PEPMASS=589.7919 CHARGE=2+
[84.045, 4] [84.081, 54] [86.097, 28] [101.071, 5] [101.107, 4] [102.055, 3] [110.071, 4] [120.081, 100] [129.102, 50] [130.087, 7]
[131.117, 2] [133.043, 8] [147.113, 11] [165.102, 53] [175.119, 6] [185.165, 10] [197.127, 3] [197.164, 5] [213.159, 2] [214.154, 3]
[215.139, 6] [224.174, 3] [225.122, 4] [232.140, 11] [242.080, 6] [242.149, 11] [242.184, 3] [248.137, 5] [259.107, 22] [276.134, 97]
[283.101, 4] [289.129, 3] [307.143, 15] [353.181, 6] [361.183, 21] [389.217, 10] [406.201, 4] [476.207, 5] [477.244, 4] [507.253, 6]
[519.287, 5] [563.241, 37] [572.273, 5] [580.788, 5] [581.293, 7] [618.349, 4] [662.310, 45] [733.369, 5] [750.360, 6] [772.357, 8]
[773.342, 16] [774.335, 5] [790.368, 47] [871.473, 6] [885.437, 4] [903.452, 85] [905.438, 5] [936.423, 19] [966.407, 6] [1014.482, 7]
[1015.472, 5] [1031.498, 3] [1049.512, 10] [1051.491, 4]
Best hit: FQIQVSDEGR
Conf.: 0.99
Modified residues: none; Precursor mass error: -3.0 ppm; Share of listed intensity explained: 62%; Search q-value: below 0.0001; Protein match: Fascin (NEZAVI_LOCUS764, A0A9P0E1R9); Position in protein: 100-109; Species: Nezara viridula; Residues whose order the peaks leave open: F1-Q2
Peak annotations: {"84.045": "imm. E-H2O", "86.097": "imm. L/I", "101.071": "imm. Q", "102.055": "imm. E", "120.081": "imm. F", "175.119": "y1", "214.154": "QI-CO internal", "232.140": "y2", "242.149": "QI internal", "248.137": "a2", "259.107": "b2-NH3", "276.134": "b2", "361.183": "y3", "389.217": "b3", "476.207": "y4", "507.253": "y9-H2O 2+", "563.241": "y5", "580.788": "precursor-H2O 2+", "662.310": "y6", "772.357": "y7-H2O", "773.342": "y7-NH3", "790.368": "y7", "885.437": "y8-H2O", "903.452": "y8", "1014.482": "y9-NH3"}

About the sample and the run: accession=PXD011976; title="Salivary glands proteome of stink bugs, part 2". Origin (species): Nezara viridula. Conditions of this sample: material: salivary glands; sex and stage: mature female; extract: soluble protein extract, trypsin digest. Proteins were cut into peptides with trypsin. Tandem mass spectra were obtained on Q Exactive Plus.